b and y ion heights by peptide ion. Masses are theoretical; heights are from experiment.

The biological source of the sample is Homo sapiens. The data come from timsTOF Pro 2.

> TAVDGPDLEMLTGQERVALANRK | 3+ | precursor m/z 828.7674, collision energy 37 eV
152.111	5	y2²⁺
272.160	100	b3
387.187	53	b4
444.209	58	b5
621.357	66	y11²⁺
656.289	53	b7
671.881	69	y12²⁺
672.415	67	y6
728.423	73	y13²⁺
769.373	25	b8
793.943	34	y14²⁺
858.465	73	y15²⁺
898.415	39	b9
906.943	68	b17²⁺
915.007	32	y16²⁺
972.520	78	y17²⁺
1021.047	88	y18²⁺
1049.557	70	y19²⁺
1107.071	94	y20²⁺
1156.605	81	y21²⁺

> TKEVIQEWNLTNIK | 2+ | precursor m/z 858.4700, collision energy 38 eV
359.193	70	b3
458.261	74	b4
475.287	8	y4
571.345	63	b5
588.372	70	y5
699.404	73	b6
702.414	79	y6
828.446	62	b7
888.494	100	y7
1014.525	54	b8
1017.536	76	y8
1145.595	73	y9
1258.679	23	y10
1357.747	74	y11
1486.790	83	y12

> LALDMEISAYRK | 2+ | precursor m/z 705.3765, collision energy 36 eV
298.213	42	b3
413.239	40	b4
466.277	38	y3
537.314	44	y4
544.280	62	b5
624.346	100	y5
673.323	22	b6
737.430	81	y6
786.407	31	b7
866.473	44	y7
997.514	27	y8
1112.541	60	y9
1225.625	43	y10
1296.662	16	y11

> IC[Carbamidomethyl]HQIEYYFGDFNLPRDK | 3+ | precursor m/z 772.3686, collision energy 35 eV
274.122	15	b2
326.665	29	b5²⁺
371.714	36	y6²⁺
391.187	29	b6²⁺
411.181	37	b3
418.241	42	y3
445.248	24	y7²⁺
472.718	25	b7²⁺
502.762	19	y8²⁺
515.294	99	y4
531.272	64	y9²⁺
539.240	44	b4
554.250	22	b8²⁺
604.807	57	y10²⁺
627.784	27	b9²⁺
628.378	53	y5
652.324	100	b5
656.295	22	b10²⁺
686.338	34	y11²⁺
713.808	28	b11²⁺
742.421	54	y6
767.870	21	y12²⁺
781.366	32	b6
787.343	22	b12²⁺
832.391	38	y13²⁺
844.364	30	b13²⁺
888.933	33	y14²⁺
889.489	22	y7
900.906	16	b14²⁺
944.429	22	b7
949.433	24	b15²⁺
952.963	81	y15²⁺
1004.516	17	y8
1021.492	53	y16²⁺
1061.537	80	y9
1084.997	11	b17²⁺
1101.507	25	y17²⁺
1107.493	33	b8
1208.606	22	y10
1254.561	12	b9
1311.583	9	b10
1371.669	9	y11
1426.610	20	b11
1534.733	15	y12
1663.775	15	y13